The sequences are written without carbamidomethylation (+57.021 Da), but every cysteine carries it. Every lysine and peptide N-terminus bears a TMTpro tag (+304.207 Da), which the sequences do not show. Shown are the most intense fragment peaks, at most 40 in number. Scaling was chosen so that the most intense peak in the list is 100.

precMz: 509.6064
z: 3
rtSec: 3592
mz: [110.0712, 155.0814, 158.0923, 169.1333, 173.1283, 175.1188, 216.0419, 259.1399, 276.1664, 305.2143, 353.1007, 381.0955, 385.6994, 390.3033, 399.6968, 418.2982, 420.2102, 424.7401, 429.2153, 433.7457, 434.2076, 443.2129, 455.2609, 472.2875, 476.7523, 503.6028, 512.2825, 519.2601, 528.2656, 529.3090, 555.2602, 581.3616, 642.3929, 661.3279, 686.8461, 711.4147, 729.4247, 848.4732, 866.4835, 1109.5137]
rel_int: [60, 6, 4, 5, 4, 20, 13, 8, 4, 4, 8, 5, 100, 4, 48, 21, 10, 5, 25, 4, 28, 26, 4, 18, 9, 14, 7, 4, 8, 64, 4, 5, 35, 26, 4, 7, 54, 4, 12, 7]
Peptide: LY[Phospho]HSLGPVTR (0.99)
Calculated mass: 1525.7979 Da
Error: -0.3 ppm
Source protein: Ras-specific guanine nucleotide-releasing factor RalGPS2 (RALGPS2, Q86X27)
Location: 419-428
Taxon: Homo sapiens
Measured neutral mass: 1525.797 Da
Order not shown by the fragments: P7-V8
Labelled peaks: immonium H = 110.0712 | internal-GP = 155.0814 | y(1)-NH3 = 158.0923 | y(1) = 175.1188 | immonium Y(ph) = 216.0419 | y(2)-NH3 = 259.1399 | y(2) = 276.1664 | intact tag = 305.2143 | internal-Y[Phospho]H-CO = 353.1007 | internal-Y[Phospho]H = 381.0955 | a(1) = 390.3033 | b(3)++ = 399.6968 | b(1) = 418.2982 | y(8)-H2O++ = 424.7401 | y(8)++ = 433.7457 | b(4)-H2O++ = 434.2076 | b(4)++ = 443.2129 | y(4)-NH3 = 455.2609 | y(4) = 472.2875 | p-H2O+++ = 503.6028 | y(5)-NH3 = 512.2825 | b(6)-H2O++ = 519.2601 | b(6)++ = 528.2656 | y(5) = 529.3090 | y(9)++ = 555.2602 | y(6) = 642.3929 | b(2) = 661.3279 | y(7)-H2O = 711.4147 | y(7) = 729.4247 | y(8)-H2O = 848.4732 | y(8) = 866.4835 | y(9) = 1109.5137

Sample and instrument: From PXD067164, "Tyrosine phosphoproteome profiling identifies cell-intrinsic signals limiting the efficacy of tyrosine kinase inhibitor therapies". Source organism: Homo sapiens. Urea lysis, reduction/alkylation, trypsin digestion, C18 desalting, TMTpro labelling and pooling, anti-phosphotyrosine (4G10, PT-66) immunoprecipitation plus Fe-NTA enrichment; 140-min C18 nanoLC gradient, DDA on Orbitrap Exploris 480. Sample details: material: cultured cancer cells; medium: RPMI-1640 with 10% FBS; extract: phosphotyrosine peptide immunoprecipitation then Fe-NTA enrichment. Proteolysis: trypsin. The instrument was Orbitrap Exploris 480, and the fragmentation method was HCD.